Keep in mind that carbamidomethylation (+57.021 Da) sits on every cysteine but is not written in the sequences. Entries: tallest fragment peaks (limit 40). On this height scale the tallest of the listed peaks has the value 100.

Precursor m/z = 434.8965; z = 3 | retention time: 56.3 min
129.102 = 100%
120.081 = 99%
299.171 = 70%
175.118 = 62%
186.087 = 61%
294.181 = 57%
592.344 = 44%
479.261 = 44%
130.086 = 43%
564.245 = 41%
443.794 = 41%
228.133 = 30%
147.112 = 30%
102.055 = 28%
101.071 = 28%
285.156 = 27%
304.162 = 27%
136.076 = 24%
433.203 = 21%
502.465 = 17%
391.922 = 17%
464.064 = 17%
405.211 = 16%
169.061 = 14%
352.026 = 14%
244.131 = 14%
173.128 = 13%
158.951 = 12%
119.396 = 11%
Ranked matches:
1) VQGLVEIMEER	99%
Mods: none
Elemental formula: C55H95N15O19S
Monoisotopic mass: 1301.6649 Da
Precursor error: +2.1 ppm
Matched intensity: 33%
Backbone bonds with an ion: 6 of 10
Peak assignments: 101.071 = imm Q, 102.055 = imm E, 175.118 = y1, 228.133 = b2, 285.156 = b3, 299.171 = QGL internal, 304.162 = y2, 433.203 = y3, 564.245 = y4

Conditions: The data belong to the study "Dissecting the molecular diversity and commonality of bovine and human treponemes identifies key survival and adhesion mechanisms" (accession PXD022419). Conditions of this sample: material: cell pellet. Enzyme used for proteolysis: trypsin. Data were collected on Q Exactive.